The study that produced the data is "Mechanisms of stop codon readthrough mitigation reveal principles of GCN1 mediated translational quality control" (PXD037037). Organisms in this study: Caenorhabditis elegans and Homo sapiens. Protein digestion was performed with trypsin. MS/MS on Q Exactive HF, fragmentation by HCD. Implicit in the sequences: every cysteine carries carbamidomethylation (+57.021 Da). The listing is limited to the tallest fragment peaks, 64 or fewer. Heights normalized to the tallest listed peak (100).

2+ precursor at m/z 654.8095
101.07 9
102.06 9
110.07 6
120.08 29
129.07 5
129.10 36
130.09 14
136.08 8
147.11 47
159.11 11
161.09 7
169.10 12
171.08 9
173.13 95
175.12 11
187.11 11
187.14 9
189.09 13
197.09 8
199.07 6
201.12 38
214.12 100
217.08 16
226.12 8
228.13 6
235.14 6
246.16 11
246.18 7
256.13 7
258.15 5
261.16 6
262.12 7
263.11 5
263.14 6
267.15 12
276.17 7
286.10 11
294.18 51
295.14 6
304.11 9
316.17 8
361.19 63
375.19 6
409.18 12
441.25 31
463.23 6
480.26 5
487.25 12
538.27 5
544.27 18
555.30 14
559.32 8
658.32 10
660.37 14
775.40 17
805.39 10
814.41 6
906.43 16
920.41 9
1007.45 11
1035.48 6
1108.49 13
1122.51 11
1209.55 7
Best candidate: VSSEMDTAIEAR
Assignment confidence: 90%
Modified residues: none | Monoisotopic mass: 1307.6027 Da | Matched intensity: 16% | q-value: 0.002 | Source protein: SLC (SoLute Carrier) homolog (CELE_F13G3.7, Q19422) | Position in protein: 10-21 | Protein's organism: Caenorhabditis elegans | Measured neutral mass: 1307.604 Da | Cleavage: one end was not made by the enzyme | Stretches of unproven order: A8-I9
Matched peaks:
101.07 9 unassigned
102.06 9 imm. E
110.07 6 unassigned
120.08 29 unassigned
129.07 5 unassigned
129.10 36 unassigned
130.09 14 unassigned
136.08 8 unassigned
147.11 47 unassigned
159.11 11 a2
161.09 7 unassigned
169.10 12 b2-H2O
171.08 9 unassigned
173.13 95 unassigned
175.12 11 y1
187.11 11 b2
187.14 9 unassigned
189.09 13 unassigned
197.09 8 unassigned
199.07 6 unassigned
201.12 38 unassigned
214.12 100 unassigned
217.08 16 unassigned
226.12 8 unassigned
228.13 6 unassigned
235.14 6 unassigned
246.16 11 y2
246.18 7 unassigned
256.13 7 b3-H2O
258.15 5 unassigned
261.16 6 unassigned
262.12 7 unassigned
263.11 5 unassigned
263.14 6 unassigned
267.15 12 unassigned
276.17 7 unassigned
286.10 11 unassigned
294.18 51 unassigned
295.14 6 unassigned
304.11 9 unassigned
316.17 8 unassigned
361.19 63 unassigned
375.19 6 y3
409.18 12 unassigned
441.25 31 unassigned
463.23 6 unassigned
480.26 5 unassigned
487.25 12 unassigned
538.27 5 unassigned
544.27 18 unassigned
555.30 14 unassigned
559.32 8 y5
658.32 10 unassigned
660.37 14 y6
775.40 17 y7
805.39 10 unassigned
814.41 6 unassigned
906.43 16 y8
920.41 9 unassigned
1007.45 11 unassigned
1035.48 6 y9
1108.49 13 unassigned
1122.51 11 y10
1209.55 7 y11